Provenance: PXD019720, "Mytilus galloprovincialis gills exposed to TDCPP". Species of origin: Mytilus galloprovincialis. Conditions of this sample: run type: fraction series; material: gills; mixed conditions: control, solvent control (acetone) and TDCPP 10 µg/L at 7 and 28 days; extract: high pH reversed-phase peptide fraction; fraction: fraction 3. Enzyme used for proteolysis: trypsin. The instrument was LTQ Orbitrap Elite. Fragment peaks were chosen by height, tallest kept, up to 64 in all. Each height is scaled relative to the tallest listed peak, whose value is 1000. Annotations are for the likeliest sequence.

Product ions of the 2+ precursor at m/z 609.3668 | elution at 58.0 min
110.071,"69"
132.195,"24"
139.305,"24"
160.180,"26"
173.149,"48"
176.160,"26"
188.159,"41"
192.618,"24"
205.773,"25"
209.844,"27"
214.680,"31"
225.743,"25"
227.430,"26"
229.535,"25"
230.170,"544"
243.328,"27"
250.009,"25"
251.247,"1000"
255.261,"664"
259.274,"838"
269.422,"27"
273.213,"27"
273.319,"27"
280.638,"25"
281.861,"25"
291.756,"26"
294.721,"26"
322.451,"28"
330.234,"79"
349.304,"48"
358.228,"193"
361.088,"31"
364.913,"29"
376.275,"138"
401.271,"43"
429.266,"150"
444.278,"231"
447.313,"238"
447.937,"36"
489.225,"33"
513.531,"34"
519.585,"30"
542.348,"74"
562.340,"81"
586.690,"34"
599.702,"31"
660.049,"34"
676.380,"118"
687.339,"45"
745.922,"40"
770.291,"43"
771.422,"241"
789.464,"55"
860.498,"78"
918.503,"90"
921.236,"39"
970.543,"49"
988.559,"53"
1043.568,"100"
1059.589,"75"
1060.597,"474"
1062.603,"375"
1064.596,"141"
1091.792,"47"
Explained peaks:
376.275: y1
447.313: y2
562.340: y3
676.380: y4
789.464: y5
860.498: y6
358.228: b1
429.266: b2
542.348: b3
771.422: b5
330.234: a1
401.271: a2
230.170: cleaved tag
Match: [TMT6plex]-QALNDAK[TMT6plex]
Conf.: 99%
Molecular formula: C47[13C]8H94N12[15N]2O16
Calculated mass: 1216.7181 Da
Explained intensity: 28%
Bond coverage: 6 of 6
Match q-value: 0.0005
Observed mass: 1216.719 Da